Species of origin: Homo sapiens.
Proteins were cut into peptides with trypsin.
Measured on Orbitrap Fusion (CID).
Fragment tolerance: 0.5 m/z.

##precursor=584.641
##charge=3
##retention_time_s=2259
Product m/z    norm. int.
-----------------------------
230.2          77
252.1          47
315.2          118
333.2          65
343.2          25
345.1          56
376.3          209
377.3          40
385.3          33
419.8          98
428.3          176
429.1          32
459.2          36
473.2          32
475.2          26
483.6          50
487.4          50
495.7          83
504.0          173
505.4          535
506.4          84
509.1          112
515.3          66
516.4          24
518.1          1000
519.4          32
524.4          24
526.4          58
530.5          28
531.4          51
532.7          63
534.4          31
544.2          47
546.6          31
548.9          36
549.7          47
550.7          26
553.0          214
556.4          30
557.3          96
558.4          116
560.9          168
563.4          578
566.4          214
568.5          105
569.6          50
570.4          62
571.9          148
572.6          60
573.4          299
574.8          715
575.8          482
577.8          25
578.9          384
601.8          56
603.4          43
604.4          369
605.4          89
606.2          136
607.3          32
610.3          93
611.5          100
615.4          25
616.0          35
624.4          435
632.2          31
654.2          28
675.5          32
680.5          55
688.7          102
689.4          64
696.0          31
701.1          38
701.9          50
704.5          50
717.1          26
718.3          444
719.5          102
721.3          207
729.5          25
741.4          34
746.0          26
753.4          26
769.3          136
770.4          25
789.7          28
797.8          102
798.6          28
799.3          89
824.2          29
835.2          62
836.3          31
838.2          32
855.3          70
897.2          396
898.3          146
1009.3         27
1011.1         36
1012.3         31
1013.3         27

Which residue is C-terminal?
It is lysine (K).

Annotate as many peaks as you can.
{"b1": 345.1, "y1": 376.3, "y1 iso1": 377.3, "y5++": 428.3, "b2": 459.2, "y2": 505.4, "y2 iso1": 506.4, "b6++": 518.1, "b7++": 574.8, "parent-H2O+++": 578.9, "y3": 604.4, "y3 iso1": 605.4, "b3": 606.2, "b3 iso1": 607.3, "b8++": 624.4, "b9++": 688.7, "y4": 718.3, "b4": 769.3, "b4 iso1": 770.4, "b5": 897.2, "b5 iso1": 898.3}

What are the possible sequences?
(tmt)-DNFYQHNVEK(tmt)
Conf.: 99%